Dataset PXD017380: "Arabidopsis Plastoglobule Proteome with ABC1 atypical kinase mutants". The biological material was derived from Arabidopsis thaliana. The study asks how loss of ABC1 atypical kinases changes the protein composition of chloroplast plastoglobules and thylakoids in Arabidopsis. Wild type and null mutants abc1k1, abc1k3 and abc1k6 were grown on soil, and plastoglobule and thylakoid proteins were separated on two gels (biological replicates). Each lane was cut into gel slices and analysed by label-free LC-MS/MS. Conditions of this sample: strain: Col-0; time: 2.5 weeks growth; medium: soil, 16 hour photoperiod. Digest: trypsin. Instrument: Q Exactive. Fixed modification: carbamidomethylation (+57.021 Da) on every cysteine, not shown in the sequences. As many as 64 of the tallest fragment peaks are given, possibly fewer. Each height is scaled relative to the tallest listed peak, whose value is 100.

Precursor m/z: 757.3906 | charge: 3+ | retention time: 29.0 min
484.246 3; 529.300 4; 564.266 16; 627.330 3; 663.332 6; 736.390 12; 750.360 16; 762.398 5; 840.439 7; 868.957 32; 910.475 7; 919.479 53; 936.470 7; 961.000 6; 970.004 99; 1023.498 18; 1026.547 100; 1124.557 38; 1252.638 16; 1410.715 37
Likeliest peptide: AM(+15.99)ITTGGVLSAKTSSVSVSNESK
Confidence: 99%
Molecular formula: C93H164N26O37S | Calculated monoisotopic mass: 2269.1471 Da | Error: +1.2 ppm | Share of listed intensity explained: 95% | Bond coverage: 14 of 22 | Measured neutral mass: 2269.150 Da | Order not shown by the fragments: A1-M2, G7-V8, S10-A11, S15-V16, S19-K23
Ions assigned: y21++ = 1026.547, y20++ = 970.004, y19++ = 919.479, y11 = 1124.557, y14 = 1410.715, y18++ = 868.957, y10 = 1023.498, y7 = 750.360, y12 = 1252.638, y5 = 564.266, y9 = 936.470, y19-H2O++ = 910.475, y17++ = 840.439, y6 = 663.332, y20-H2O++ = 961.000, y15++ = 762.398